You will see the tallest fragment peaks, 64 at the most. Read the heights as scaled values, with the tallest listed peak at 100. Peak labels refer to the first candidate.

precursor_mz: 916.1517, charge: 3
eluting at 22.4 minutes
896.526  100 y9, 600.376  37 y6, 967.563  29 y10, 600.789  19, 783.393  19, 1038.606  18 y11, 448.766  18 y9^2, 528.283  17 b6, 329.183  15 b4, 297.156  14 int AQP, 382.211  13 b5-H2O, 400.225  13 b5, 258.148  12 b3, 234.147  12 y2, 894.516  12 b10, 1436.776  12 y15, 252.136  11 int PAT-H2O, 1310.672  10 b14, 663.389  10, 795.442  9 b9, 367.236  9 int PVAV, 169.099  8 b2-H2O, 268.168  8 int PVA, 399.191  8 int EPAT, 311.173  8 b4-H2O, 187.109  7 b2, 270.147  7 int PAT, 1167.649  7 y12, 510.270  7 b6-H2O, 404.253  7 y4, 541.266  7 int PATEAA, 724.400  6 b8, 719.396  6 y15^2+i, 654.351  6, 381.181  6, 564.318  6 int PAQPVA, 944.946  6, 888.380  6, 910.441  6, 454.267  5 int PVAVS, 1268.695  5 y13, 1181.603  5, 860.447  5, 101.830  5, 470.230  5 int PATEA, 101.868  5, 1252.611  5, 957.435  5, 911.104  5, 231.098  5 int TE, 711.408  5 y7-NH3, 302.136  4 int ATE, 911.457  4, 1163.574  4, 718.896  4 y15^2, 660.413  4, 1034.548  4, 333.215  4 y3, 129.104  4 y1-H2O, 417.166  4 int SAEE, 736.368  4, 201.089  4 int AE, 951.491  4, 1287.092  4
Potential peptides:
1. SVAAAQPVAVSAEEPATEAAPAQPVAVSK 0.99
Modifications: none
Elemental formula: C119H196N32O42
Calculated mass: 2745.4185 Da
Precursor mass error: +5.4 ppm
Matched intensity: 78%
Backbone bonds with an ion: 18 of 28
Source protein: Fis family transcriptional regulator (C3Y92_12350, A0A4P6HPF9)
Measured neutral mass: 2745.433 Da

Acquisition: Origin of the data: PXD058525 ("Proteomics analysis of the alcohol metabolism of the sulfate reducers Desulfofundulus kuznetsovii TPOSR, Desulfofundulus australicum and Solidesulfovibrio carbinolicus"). Proteolysis was carried out with trypsin. These are HCD spectra acquired on Orbitrap Exploris 480.